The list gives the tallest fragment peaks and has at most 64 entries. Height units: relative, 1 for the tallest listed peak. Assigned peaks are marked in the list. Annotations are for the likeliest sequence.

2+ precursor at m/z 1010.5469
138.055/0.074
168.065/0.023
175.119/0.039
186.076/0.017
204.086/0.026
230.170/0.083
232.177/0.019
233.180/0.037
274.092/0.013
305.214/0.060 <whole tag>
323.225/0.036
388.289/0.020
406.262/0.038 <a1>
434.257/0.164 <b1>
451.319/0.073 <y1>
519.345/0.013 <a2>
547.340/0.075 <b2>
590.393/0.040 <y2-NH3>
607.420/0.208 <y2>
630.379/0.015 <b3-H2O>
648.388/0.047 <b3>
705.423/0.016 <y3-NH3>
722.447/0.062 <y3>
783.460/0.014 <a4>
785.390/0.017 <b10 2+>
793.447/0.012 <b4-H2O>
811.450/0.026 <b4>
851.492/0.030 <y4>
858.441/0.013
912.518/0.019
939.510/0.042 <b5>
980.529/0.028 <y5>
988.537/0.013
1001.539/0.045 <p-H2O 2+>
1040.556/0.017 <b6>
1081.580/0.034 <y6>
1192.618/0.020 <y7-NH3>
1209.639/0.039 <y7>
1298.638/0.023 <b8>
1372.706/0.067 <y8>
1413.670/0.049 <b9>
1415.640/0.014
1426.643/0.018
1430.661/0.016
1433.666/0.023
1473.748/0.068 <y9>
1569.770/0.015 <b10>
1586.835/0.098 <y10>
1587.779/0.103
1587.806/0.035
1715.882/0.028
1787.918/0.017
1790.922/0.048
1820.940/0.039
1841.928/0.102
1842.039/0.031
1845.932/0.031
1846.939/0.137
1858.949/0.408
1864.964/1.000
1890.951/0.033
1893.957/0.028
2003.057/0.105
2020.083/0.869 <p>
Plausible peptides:
#1 [+304.2071]-ELTYQTEEDRK[+304.2071] (99%)
Molecular formula: C75[13C]14H144N18[15N]4O30
Explained intensity: 47%
Precursor neutral mass: 2019.079 Da
Order not shown by the fragments: none

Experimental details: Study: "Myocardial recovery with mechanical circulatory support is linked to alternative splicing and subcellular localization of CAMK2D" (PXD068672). In terms of species, the sample is from Homo sapiens. The study looks for molecular signatures of myocardial recovery after left ventricular assist device (LVAD) support in heart failure. Paired pre- and post-LVAD left ventricular samples from responders and non-responders, plus non-failing control hearts, were profiled by TMTpro quantitative proteomics and phosphoproteomics. Conditions of this sample: material: left ventricular myocardium. Digest: trypsin. Analysis was carried out on Q Exactive HF-X. The software merged each recognised isotope cluster into one peak at charge 1.